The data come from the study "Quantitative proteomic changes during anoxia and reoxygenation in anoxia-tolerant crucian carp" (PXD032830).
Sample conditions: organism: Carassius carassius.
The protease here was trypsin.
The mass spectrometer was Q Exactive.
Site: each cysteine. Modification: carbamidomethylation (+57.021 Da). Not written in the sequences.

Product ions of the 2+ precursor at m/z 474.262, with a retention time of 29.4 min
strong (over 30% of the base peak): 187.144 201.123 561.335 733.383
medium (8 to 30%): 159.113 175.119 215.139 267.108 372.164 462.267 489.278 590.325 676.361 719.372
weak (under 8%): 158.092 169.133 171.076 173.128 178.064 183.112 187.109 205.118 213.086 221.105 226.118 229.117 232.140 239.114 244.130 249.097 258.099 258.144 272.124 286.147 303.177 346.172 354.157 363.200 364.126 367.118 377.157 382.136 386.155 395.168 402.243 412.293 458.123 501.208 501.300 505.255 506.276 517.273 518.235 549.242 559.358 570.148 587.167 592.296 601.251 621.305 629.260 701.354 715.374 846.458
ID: TLGDVVSTR, probability 99%
Mods: none
Chemical formula: C39H70N12O15
Monoisotopic mass: 946.5084 Da
Share of listed intensity explained: 56%
Cleavages seen: 7 of 8
Precursor neutral mass: 946.509 Da
Cleavage: one end was not made by the enzyme
Order not fixed by the main ion series: S7-T8
Explained peaks:
| m/z | ion |
|---|---|
| 158.09 | y1-NH3 |
| 159.11 | VS-CO internal |
| 175.12 | y1 |
| 187.11 | VS internal |
| 187.14 | a2 |
| 215.14 | b2 |
| 272.12 | GDV internal |
| 346.17 | y3-NH3 |
| 363.20 | y3 |
| 462.27 | y4 |
| 561.34 | y5 |
| 676.36 | y6 |
| 715.37 | y7-H2O |
| 733.38 | y7 |
| 846.46 | y8 |